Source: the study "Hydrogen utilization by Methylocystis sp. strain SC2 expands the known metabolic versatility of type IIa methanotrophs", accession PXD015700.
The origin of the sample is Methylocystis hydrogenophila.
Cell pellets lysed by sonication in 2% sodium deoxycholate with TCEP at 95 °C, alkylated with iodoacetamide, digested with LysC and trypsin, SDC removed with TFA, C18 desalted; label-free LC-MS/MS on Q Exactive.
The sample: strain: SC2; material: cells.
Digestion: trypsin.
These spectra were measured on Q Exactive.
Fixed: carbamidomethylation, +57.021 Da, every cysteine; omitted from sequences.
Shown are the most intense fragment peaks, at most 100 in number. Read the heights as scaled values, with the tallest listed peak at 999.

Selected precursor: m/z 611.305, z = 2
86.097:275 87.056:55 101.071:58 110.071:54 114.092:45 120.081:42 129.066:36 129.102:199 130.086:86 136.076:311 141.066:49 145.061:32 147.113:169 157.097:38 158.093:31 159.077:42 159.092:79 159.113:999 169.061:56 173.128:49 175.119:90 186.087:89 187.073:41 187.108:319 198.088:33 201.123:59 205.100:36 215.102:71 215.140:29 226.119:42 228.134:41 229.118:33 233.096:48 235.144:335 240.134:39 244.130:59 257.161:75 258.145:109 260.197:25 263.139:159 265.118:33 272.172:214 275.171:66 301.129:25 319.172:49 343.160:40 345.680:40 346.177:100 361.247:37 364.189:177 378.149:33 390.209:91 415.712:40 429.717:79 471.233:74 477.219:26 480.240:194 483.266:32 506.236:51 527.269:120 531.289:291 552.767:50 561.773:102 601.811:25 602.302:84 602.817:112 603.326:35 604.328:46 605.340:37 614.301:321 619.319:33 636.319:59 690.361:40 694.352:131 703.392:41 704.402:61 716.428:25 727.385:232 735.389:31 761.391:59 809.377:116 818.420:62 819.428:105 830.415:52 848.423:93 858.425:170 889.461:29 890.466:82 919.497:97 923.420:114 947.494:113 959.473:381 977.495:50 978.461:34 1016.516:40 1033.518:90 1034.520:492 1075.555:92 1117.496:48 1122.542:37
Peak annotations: 86.10 (imm(L/I)), 110.07 (imm(H)), 136.08 (imm(Y)), 158.09 (y1-NH3), 175.12 (y1), 235.14 (a2), 263.14 (b2), 319.17 (y3), 346.18 (b3-H2O), 364.19 (b3), 390.21 (y4), 429.72 (y8 2+), 471.23 (y9-H2O 2+), 477.22 (b4-H2O), 480.24 (y9 2+), 527.27 (y5), 552.77 (y10-H2O 2+), 561.77 (y10 2+), 602.30 (prec-H2O 2+), 614.30 (y6), 727.39 (y7), 858.43 (y8), 959.47 (y9), 1122.54 (y10)
Putative peptide: VYTMLSHASGR 0.99
PTMs: none
Chemical formula: C52H84N16O16S
Theoretical neutral mass: 1220.5972 Da
Cleavages seen: 9 of 10
Order not shown by the fragments: S9-G10